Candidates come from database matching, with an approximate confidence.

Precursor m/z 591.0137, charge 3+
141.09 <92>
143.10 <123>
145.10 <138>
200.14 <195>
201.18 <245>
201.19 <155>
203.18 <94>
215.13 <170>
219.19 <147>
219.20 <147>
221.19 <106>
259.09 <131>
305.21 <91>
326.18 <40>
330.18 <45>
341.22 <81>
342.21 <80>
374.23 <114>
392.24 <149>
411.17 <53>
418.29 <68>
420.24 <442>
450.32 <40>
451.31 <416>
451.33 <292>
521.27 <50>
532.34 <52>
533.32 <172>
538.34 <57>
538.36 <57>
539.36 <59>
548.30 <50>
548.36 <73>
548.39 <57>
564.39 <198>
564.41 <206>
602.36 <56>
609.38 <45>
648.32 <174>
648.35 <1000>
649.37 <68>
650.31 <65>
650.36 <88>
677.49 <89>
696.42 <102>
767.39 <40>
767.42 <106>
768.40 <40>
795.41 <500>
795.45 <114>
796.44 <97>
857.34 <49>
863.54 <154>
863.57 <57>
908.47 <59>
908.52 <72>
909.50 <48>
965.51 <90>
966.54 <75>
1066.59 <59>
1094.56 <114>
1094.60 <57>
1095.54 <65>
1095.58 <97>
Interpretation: [iTRAQ8plex]-DLDFIGEILK[iTRAQ8plex]
ID confidence: 99%
Mods: an iTRAQ 8-plex tag on the N-terminus and an iTRAQ 8-plex tag on K10; Formula: C68[13C]14H135N17[15N]2O23; Intensity explained: 41%; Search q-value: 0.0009; Observed mass: 1770.019 Da
Fragment assignments:
451.31  y1
564.41  y2
677.49  y3
863.54  y5
420.24  b1
533.32  b2
648.35  b3
795.41  b4
965.51  b6
1094.56  b7
392.24  a1
305.21  tag ion

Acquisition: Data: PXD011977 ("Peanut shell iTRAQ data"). Species: Arachis hypogaea. Sample details: run type: fraction series; material: shell; extract: high-pH reversed-phase peptide fraction; itraq channels: mixed treatment conditions. The enzyme used for digestion was trypsin. Spectrometer: TripleTOF 5600.